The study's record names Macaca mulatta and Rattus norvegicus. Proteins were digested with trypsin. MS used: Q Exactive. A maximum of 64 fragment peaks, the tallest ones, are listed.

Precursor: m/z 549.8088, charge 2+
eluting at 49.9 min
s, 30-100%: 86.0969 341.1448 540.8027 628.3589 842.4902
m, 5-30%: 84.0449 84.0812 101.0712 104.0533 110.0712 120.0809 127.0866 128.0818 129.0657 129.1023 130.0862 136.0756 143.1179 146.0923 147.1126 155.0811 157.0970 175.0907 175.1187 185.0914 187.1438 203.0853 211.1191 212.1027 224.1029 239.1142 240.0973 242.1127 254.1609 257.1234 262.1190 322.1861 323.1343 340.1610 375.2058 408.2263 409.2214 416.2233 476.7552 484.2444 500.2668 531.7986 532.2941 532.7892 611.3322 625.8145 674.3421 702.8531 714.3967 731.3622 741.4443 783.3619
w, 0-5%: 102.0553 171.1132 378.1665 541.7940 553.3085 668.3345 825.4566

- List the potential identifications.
  QQTLPRPMK (99%)

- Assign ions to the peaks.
  imm(Q-NH3): 84.0449
imm(K-NH3): 84.0812
imm(L/I): 86.0969
a1: 101.0712
imm(M): 104.0533
y1-H2O: 129.1023
y1-NH3: 130.0862
y1: 147.1126
b2-H2O: 239.1142
b2-NH3: 240.0973
int(PR): 254.1609
b2: 257.1234
b3-H2O: 340.1610
b3-NH3: 341.1448
y3: 375.2058
b8++: 476.7552
precursor-H2O++: 540.8027
y5-NH3: 611.3322
y5: 628.3589
y6: 741.4443
y7-NH3: 825.4566
y7: 842.4902